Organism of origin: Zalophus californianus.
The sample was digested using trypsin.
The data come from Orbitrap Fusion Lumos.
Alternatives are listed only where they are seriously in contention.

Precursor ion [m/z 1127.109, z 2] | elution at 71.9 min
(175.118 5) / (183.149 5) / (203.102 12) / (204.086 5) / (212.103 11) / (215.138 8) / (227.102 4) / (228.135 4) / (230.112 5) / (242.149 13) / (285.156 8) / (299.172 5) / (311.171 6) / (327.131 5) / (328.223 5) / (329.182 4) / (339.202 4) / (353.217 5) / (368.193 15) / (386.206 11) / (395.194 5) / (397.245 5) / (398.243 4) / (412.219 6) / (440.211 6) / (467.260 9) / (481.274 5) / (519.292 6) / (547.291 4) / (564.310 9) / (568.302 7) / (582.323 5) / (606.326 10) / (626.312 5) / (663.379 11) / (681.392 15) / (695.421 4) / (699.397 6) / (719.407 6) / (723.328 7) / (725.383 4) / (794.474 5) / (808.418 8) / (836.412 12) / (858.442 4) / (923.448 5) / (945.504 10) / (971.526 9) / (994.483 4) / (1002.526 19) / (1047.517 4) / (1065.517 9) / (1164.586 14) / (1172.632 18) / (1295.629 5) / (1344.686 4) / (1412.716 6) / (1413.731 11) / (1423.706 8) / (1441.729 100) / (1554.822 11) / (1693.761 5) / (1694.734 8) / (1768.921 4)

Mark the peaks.
y15 = 1441.729 | y10 = 1002.526 | y12 = 1172.632 | b4-H2O = 368.193 | b7-H2O = 681.392 | internal AAV = 242.149 | b4 = 386.206 | internal QT-H2O = 212.103 | y16 = 1554.822 | y6 = 606.326 | y9 = 945.504 | b5-H2O = 467.260 | y15-H2O = 1423.706 | internal TL = 215.138 | b3 = 285.156 | b6-H2O = 568.302 | internal VQT-H2O = 311.171 | y7 = 719.407 | y5 = 519.292 | internal PGDGI = 440.211 | b7 = 699.397 | b8-H2O = 794.474 | internal QT = 230.112 | internal PGDG = 327.131 | internal TLI = 328.223 | internal VQT = 329.182 | y14 = 1344.686 | y18 = 1768.921 | internal PE = 227.102 | internal VQ = 228.135

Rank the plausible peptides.
GVQTVTLIPGDGIGPEISAAVMK - firm

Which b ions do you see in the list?
b3, b4 and b7.

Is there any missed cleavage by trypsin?
Missed sites: 0.